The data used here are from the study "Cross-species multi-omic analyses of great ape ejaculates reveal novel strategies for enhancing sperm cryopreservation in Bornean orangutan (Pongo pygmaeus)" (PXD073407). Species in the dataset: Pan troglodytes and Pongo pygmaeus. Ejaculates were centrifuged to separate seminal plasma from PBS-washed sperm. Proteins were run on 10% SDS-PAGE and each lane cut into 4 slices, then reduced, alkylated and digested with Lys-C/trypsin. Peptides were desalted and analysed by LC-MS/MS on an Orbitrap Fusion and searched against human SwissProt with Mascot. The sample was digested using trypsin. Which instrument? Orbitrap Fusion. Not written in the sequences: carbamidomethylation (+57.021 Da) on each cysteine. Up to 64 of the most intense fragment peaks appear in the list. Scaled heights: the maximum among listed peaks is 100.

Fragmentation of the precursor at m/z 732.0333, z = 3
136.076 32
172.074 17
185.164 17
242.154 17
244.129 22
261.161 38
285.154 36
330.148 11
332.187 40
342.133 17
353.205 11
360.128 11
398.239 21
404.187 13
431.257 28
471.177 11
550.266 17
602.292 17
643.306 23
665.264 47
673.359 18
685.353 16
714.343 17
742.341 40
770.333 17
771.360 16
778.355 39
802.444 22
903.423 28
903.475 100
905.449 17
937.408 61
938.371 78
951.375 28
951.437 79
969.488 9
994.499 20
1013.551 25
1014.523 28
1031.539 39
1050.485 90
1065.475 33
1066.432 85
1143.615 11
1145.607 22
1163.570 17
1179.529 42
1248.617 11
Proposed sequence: KQGGSQSS(fo)YVLQTEELVANK
Probability correct: 10%
Next best: KQGGSQS(fo)SYVLQTEELVANK 10%; KQGGS(fo)QSSYVLQTEELVANK 10%; none of these 70%
Precursor neutral mass: 2193.078 Da
Identified fragments, assuming the first: 261.161 = y2 +NK, 332.187 = y3 +A, 431.257 = y4 +V, 802.444 = y7 +EEL, 903.475 = y8 +T, 1031.539 = y9 +Q, 969.488 = y18(2+), 1050.485 = b10, 1163.570 = b11 +L, 244.129 = y2-NH3, 1014.523 = y9-NH3, 770.333 = b8-H2O, 285.154 = int. VAN, 398.239 = int. LVAN, 136.076 = imm. Y